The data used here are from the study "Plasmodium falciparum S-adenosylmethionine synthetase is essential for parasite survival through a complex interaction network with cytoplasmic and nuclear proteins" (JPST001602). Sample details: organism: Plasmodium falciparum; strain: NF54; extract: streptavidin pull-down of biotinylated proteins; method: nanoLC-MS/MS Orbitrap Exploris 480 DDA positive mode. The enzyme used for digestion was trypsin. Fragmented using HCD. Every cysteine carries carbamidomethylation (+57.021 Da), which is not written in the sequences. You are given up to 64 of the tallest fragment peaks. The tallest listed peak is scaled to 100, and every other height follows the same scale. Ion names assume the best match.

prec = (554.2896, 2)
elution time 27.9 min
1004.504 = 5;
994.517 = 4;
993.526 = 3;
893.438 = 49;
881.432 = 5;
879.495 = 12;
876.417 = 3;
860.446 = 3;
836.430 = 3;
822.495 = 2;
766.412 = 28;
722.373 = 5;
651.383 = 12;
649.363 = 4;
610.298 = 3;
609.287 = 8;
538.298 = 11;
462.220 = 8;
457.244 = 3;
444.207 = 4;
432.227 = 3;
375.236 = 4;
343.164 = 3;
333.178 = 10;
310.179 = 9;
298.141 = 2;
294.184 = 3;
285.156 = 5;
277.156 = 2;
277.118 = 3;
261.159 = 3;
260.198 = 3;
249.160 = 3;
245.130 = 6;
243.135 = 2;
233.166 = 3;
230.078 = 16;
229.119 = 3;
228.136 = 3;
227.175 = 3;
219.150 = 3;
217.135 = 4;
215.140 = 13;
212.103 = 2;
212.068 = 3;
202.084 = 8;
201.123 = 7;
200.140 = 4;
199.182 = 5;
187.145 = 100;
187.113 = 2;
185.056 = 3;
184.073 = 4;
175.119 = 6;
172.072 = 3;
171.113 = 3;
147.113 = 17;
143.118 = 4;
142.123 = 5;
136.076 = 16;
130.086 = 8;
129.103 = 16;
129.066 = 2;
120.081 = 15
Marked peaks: {"y1": 147.113, "y3": 333.178, "y4": 462.220, "y5": 609.287, "y6": 722.373, "y8": 893.438, "b2": 215.140, "y1-H2O": 129.103, "y1-NH3": 130.086, "y4-H2O": 444.207, "y8-NH3": 876.417, "a2": 187.145, "int. IG-CO": 143.118, "int. IG": 171.113, "int. GN": 172.072, "int. NL-CO": 200.140, "int. NL": 228.136, "int. LF-CO": 233.166, "int. LF": 261.159, "int. FE": 277.118, "int. IGN": 285.156, "int. GNLF": 432.227, "immonium F": 120.081}
Interpretation: TIGNLFEGEK
ID confidence: 0.99
Modifications: none
Elemental formula: C49H78N12O17
Calculated monoisotopic mass: 1106.5608 Da
Explained intensity: 56%
Bond coverage: 6 of 9
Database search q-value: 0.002
Neutral mass: 1106.565 Da
Residues the ladder does not order: T1-I2, G3-N4, G8-E9